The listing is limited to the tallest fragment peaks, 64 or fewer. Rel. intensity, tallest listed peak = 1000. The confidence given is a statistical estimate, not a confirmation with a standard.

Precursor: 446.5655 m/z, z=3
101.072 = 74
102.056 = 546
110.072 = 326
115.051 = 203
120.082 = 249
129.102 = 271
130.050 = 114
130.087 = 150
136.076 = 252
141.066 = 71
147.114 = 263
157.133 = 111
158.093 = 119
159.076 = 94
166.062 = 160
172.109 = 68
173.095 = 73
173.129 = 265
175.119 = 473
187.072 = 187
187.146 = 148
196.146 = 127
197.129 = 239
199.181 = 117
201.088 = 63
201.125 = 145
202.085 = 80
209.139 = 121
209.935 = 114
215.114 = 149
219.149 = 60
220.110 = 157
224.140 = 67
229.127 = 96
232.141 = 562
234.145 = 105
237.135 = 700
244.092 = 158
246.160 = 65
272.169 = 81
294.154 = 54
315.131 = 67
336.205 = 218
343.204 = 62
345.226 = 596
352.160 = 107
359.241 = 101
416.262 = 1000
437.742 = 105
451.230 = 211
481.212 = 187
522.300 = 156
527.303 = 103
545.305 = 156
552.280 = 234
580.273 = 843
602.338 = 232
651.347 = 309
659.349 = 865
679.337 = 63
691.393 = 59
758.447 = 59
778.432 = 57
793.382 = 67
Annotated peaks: 110.07 = imm H | 158.09 = y(1)-NH3 | 175.12 = y(1) | 229.13 = y(2)-NH3 | 246.16 = y(2) | 359.24 = y(3) | 481.21 = b(4) | 527.30 = y(5)-H2O | 545.31 = y(5) | 552.28 = a(5) | 580.27 = b(5) | 651.35 = a(6) | 659.35 = y(6) | 679.34 = b(6) | 793.38 = b(7)
Candidate: HDLDVVNDALAR
Reliability: 99%
Modifications: none; Formula: C56H92N18O20; Theoretical neutral mass: 1336.6735 Da; Error: +0.9 ppm; Protein match: Tryptophan 5-hydroxylase 1 (Tph1, P09810); Protein positions: 426-437; Protein's organism: Rattus norvegicus; Measured neutral mass: 1336.675 Da

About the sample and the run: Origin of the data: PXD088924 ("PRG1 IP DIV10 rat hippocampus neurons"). The sample was taken from Rattus norvegicus. Conditions of this sample: material: primary hippocampal neurons, immunoprecipitate; time: 10 days in vitro. The digest was prepared with trypsin. Data were collected on Q Exactive HF-X. Note that fragments of known charge are reported as if singly charged.